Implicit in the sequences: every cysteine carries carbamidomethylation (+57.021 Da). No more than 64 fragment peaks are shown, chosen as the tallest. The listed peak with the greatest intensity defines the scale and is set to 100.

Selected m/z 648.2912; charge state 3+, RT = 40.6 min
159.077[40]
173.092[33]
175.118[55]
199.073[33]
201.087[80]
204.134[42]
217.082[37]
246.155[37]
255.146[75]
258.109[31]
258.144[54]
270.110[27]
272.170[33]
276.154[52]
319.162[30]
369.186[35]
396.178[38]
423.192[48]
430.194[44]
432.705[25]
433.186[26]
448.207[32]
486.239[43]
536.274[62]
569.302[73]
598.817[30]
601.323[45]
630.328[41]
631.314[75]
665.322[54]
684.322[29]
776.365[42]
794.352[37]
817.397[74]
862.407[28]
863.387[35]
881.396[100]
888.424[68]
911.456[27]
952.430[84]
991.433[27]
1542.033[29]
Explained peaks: 276.154 y2+, 423.192 y3+, 536.274 y4+, 665.322 y5+, 794.352 y6+, 881.396 y7+, 952.430 y8+, 258.144 b2+, 396.178 b7++, 862.407 b8+, 991.433 b9+, 601.323 y5-CH4SO+, 776.365 y6-H2O+, 817.397 y7-CH4SO+, 863.387 y7-H2O+, 888.424 y8-CH4SO+, 486.239 b4-H2O+
Peptide: EKM(ox)VESAAEASEELM(ox)EK
Assignment confidence: 99%
Calculated mass: 1941.8547 Da; Intensity explained: 47%; Bonds covered: 10 of 16; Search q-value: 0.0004; Protein: Elongation factor G 1 (fusA1, Q1LI29); Location: 220-236; Taxon: Cupriavidus metallidurans; Precursor neutral mass: 1941.852 Da

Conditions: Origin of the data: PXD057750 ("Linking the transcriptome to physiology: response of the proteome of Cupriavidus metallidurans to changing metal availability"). The sample derives from Cupriavidus metallidurans CH34. Conditions of this sample: medium: Tris-buffered mineral salt medium with sodium gluconate. The protease used was trypsin. Peptides were fragmented with HCD and the spectra were recorded on Orbitrap Exploris 480.